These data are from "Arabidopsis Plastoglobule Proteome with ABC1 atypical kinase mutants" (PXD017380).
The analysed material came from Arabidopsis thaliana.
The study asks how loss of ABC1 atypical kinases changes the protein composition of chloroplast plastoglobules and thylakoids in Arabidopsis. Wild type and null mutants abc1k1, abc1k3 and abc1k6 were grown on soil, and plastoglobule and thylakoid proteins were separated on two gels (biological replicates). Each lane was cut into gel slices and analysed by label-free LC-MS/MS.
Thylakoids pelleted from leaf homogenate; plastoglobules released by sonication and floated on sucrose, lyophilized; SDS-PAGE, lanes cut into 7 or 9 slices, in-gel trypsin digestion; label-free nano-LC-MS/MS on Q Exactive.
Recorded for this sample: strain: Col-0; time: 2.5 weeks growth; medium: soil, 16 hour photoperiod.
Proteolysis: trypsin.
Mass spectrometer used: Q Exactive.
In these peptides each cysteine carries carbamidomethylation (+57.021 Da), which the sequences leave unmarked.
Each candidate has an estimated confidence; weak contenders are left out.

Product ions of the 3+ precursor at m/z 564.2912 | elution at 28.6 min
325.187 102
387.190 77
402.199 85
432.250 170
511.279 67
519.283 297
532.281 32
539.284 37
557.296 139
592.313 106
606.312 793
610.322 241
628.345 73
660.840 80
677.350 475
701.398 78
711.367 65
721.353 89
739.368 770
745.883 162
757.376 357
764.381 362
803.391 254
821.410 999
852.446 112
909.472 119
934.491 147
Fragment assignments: 432.250 (y4), 519.283 (y5 +S), 606.312 (y6 +S), 677.350 (y7 +A), 764.381 (y8 +S), 821.410 (y9 +G), 934.491 (y10 +I), 660.840 (y13²⁺ +KEE), 745.883 (y15²⁺ +GL), 757.376 (b7), 803.391 (y9-H2O), 402.199 (y9-H2O²⁺), 610.322 (b6-H2O), 739.368 (b7-H2O), 852.446 (b8-H2O), 909.472 (b9-H2O), 387.190 (int. KEE)
Top candidate: EAGLKEEIGSASSGIDK
Certainty: confident, 99%
Modified residues: none
Monoisotopic mass: 1689.8421 Da
Precursor mass error: +5.7 ppm
Backbone bonds with an ion: 9 of 16
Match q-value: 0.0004
Precursor neutral mass: 1689.852 Da
Order not fixed by the main ion series: E1-A2, G3-L4, K5-E7, G14-K17